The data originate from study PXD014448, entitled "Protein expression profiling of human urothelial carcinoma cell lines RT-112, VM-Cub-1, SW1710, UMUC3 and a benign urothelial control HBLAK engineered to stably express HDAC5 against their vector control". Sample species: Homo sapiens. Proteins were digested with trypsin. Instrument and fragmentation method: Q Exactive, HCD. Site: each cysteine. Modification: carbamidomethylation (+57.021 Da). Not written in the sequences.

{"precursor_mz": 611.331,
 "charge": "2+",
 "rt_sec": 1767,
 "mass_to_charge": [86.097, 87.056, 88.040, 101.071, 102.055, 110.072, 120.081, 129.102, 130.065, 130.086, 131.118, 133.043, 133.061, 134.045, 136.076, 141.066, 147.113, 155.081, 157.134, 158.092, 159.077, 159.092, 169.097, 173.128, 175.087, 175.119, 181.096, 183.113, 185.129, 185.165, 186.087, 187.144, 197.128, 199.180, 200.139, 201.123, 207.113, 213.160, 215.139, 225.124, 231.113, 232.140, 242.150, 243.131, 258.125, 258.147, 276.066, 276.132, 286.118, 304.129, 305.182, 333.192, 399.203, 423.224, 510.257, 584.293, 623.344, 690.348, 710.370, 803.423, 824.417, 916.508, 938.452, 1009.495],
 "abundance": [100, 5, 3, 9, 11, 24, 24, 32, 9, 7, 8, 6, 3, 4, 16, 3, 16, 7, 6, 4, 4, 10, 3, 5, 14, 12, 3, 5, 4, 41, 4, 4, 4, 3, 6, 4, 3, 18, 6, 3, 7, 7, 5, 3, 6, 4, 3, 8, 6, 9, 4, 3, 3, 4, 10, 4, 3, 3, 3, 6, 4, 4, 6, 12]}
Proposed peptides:
- VLANNSLSFEK, confident, 99%
Formula: C54H88N14O18
Bond coverage: 8 of 10
Fragment matches: imm. L/I (86.097), imm. N (87.056), imm. E (102.055), imm. F (120.081), y1-H2O (129.102), y1-NH3 (130.086), y1 (147.113), int LA-CO (157.134), int AN-CO (158.092), int SL-CO (173.128), int SL-H2O (183.113), int LA (185.129), a2 (185.165), int AN (186.087), int SL (201.123), b2 (213.160), y2-H2O (258.147), y3 (423.224), y4 (510.257), y5 (623.344), y6 (710.370), y7 (824.417), y8 (938.452), y9 (1009.495)